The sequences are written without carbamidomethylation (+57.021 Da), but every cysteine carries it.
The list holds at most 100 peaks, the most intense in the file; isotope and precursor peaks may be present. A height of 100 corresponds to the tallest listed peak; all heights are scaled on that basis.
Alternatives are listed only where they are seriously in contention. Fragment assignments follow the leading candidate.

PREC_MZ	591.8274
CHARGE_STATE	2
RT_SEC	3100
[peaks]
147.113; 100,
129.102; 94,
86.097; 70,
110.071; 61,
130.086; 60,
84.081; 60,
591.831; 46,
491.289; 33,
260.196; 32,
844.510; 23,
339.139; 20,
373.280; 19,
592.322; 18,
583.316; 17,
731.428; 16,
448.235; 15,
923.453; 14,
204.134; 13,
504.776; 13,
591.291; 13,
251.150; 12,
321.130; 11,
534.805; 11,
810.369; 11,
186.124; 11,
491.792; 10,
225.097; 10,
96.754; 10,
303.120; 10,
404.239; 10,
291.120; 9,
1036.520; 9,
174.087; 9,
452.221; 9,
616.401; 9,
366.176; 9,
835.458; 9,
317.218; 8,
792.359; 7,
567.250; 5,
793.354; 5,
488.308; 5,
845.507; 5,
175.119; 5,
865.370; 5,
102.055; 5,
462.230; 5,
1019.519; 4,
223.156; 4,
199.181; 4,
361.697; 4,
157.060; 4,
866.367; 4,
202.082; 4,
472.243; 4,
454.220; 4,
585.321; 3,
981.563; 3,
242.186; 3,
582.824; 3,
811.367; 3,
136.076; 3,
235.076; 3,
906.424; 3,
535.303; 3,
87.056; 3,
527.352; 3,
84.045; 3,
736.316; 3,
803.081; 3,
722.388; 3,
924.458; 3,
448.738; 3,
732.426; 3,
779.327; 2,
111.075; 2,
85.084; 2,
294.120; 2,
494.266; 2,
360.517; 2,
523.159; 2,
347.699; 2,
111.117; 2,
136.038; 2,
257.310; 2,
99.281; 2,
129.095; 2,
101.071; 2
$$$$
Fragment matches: 147.113 [y1]; 260.196 [y2]; 373.280 [y3]; 488.308 [y4]; 616.401 [y5]; 731.428 [y6]; 844.510 [y7]; 981.563 [y8]; 491.289 [y8 2+]; 534.805 [y9 2+]; 202.082 [b2]; 339.139 [b3]; 452.221 [b4]; 567.250 [b5]; 810.369 [b7]; 923.453 [b8]; 462.230 [b8 2+]; 129.102 [y1-H2O]; 130.086 [y1-NH3]; 242.186 [y2-H2O]; 321.130 [b3-H2O]; 792.359 [b7-H2O]; 906.424 [b8-NH3]; 1019.519 [b9-NH3]; 87.056 [a1]; 174.087 [a2]; 582.824 [parent-H2O 2+]; 583.316 [parent-NH3 2+]; 223.156 [int(HL-CO)]; 225.097 [int(SH)]; 251.150 [int(HL)]; 366.176 [int(HLD)]; 84.081 [K-NH3 immonium]; 86.097 [L/I immonium]; 110.071 [H immonium]; 85.084 [K-NH3 immonium M+1]; 111.075 [H immonium M+1]; 491.792 [y8 2+ M+1]; 535.303 [y9 2+ M+1]; 732.426 [y6 M+1]; 811.367 [b7 M+1]; 845.507 [y7 M+1]; 924.458 [b8 M+1]
Best candidate: NSHLDKDIIK (confidence 99%)
PTMs: none
Formula: C51H87N15O17
Calculated monoisotopic mass: 1181.6404 Da
Precursor mass error: -0.2 ppm
Intensity explained: 73%
Bonds covered: 9 of 9
Protein: Short/branched chain specific acyl-CoA dehydrogenase, mitochondrial (TRIADDRAFT_58518, B3S2X4)
Protein positions: 24-33
Precursor neutral mass: 1181.640 Da
Stretches of unproven order: none

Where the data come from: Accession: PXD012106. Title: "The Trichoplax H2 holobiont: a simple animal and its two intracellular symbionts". Sample origin: Trichoplax sp. H2. The proteins were cleaved with trypsin. These are HCD spectra acquired on Q Exactive.